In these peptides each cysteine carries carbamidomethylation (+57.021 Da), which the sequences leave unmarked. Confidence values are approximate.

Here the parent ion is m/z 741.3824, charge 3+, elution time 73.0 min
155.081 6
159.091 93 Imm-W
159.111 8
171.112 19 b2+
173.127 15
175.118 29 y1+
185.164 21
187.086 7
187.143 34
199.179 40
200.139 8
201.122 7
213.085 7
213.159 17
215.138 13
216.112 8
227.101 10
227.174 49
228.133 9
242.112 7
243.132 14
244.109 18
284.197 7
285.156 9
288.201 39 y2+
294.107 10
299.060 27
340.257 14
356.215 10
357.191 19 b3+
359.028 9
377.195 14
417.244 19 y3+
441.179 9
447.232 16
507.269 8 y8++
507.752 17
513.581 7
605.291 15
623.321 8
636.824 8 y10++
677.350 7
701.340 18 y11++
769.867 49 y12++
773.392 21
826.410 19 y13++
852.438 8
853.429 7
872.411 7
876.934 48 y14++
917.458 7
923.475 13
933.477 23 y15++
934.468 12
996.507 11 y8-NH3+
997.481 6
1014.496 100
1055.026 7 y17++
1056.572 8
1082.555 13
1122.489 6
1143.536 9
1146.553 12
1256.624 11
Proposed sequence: LGWLTLHEQMPERVDELR [0.99]
Modified residues: none; Chemical formula: C98H156N28O29S; Theoretical neutral mass: 2221.1314 Da; Precursor mass error: -2.7 ppm; Matched intensity: 37%; Observed mass: 2221.125 Da

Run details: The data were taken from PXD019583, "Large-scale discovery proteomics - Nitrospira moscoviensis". organism=Nitrospira moscoviensis. Sample details: run type: fraction series; strain: M-1; genome: NZ_CP011801.1; material: cells; medium: NOB mineral salts medium with nitrite; setting: membrane bioreactor, steady state; extract: soluble protein fraction, high pH reversed-phase fractionated; fraction: high pH fraction 6. Digestion of the proteins employed trypsin. Acquisition was done on Q Exactive.